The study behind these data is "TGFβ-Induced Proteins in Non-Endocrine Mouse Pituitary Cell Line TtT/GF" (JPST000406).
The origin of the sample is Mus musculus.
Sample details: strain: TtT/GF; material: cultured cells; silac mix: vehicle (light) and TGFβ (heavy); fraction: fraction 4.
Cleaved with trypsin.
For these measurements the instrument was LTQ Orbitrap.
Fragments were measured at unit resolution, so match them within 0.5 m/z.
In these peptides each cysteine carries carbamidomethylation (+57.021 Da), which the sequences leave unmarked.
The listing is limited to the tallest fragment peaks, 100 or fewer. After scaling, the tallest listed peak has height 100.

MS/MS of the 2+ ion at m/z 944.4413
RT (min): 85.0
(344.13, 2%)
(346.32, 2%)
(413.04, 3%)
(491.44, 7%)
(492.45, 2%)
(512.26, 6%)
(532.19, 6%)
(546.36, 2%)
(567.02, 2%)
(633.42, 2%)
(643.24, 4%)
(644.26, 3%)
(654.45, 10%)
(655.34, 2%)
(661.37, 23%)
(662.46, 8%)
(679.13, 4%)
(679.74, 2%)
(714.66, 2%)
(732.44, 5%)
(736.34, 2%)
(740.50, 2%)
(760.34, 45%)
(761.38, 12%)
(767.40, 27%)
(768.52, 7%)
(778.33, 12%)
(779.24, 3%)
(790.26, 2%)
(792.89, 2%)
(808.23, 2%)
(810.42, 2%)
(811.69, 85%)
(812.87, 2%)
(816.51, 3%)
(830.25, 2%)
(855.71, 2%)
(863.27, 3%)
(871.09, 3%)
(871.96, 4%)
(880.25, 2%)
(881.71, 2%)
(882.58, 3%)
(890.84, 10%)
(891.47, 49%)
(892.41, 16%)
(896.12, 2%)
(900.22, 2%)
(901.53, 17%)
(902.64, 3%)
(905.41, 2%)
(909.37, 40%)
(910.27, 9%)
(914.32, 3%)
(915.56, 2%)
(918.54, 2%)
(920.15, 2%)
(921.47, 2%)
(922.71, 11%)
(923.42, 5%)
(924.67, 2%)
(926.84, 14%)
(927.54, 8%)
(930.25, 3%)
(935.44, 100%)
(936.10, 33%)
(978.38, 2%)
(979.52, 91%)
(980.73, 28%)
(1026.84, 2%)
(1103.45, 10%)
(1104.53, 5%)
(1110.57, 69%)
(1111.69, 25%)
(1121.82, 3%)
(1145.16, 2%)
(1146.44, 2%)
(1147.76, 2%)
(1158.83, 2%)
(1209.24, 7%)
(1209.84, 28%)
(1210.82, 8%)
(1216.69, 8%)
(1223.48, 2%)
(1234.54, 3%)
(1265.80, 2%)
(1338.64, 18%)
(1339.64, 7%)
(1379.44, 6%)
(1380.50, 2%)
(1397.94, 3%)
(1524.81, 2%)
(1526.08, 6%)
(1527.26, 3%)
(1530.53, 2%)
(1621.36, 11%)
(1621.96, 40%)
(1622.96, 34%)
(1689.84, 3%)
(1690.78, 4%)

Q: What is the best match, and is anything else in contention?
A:
1. EHPWEVMPDLYFYR(+6.02), 99%

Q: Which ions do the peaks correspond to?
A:
344.13 → y2
532.19 → b4-H2O
654.45 → y4
655.34 → y4 M+1
661.37 → b5-H2O
662.46 → b5-H2O M+1
760.34 → b6-H2O
761.38 → b6-H2O M+1
767.40 → y5
768.52 → y5 M+1
778.33 → b6
779.24 → b6 M+1
811.69 → y12²⁺
882.58 → y6
891.47 → b7-H2O
892.41 → b7-H2O M+1
909.37 → b7
910.27 → b7 M+1
935.44 → precursor-H2O²⁺
979.52 → y7
1103.45 → b9-H2O
1104.53 → b9-H2O M+1
1110.57 → y8
1111.69 → y8 M+1
1216.69 → b10-H2O
1234.54 → b10
1338.64 → y10
1339.64 → y10 M+1
1621.96 → y12
1622.96 → y12 M+1
1689.84 → b13-H2O
1690.78 → b13-H2O M+1

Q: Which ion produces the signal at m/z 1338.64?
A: The ion at m/z 1338.64 is y10, corresponding to the last 10 residues (EVMPDLYFYR), charge 1+.

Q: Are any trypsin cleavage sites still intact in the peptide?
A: No.

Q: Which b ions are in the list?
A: b6, b7 and b10.

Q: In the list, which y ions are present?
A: y2, y4, y5, y6, y7, y8, y10 and y12.